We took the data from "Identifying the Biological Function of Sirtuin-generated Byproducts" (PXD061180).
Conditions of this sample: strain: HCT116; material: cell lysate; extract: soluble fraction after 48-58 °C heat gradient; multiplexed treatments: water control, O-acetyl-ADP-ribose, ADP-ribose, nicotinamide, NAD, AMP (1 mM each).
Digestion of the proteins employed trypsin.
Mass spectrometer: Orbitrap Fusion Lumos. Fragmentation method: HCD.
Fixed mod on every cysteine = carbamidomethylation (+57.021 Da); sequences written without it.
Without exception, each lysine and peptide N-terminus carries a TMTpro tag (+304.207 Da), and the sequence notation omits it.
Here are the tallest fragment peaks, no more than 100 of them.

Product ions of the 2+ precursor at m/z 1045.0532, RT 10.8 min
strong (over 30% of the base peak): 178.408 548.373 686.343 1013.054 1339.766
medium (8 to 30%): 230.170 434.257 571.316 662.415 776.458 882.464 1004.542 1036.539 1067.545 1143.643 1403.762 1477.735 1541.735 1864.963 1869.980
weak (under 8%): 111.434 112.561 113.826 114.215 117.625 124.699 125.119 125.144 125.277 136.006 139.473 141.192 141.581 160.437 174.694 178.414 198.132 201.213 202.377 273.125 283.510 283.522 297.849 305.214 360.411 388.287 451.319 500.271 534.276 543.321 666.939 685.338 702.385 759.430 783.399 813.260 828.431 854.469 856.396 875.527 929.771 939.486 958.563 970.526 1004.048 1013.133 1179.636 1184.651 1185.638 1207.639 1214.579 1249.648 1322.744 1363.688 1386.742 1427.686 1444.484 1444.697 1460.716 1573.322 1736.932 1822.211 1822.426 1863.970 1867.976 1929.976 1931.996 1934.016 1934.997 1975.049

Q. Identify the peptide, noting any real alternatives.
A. EHDPVGQM(+15.99)VNNPK
Confidence in the match: 0.99

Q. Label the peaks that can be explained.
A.
tag ion: 305.214
b1: 434.257
y1: 451.319
b7²⁺: 534.276
a2: 543.321
y2: 548.373
b2: 571.316
y3: 662.415
b3: 686.343
y10²⁺: 702.385
y4-NH3: 759.430
y4: 776.458
b4: 783.399
y12²⁺: 828.431
a5: 854.469
y5: 875.527
b5: 882.464
b6: 939.486
y6-CH4SO: 958.563
precursor-CH4SO²⁺: 1013.054
precursor-NH3²⁺: 1036.539
b7: 1067.545
y8-CH4SO: 1143.643
y8: 1207.639
b8: 1214.579
b9-CH4SO: 1249.648
y10-CH4SO: 1339.766
b10-CH4SO: 1363.688
y10-NH3: 1386.742
y10: 1403.762
b10: 1427.686
b11-CH4SO: 1477.735
b11: 1541.735

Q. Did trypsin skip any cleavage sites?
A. None present.

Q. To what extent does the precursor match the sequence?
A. The error is 0.0 ppm, given a calculated m/z of 1045.0532.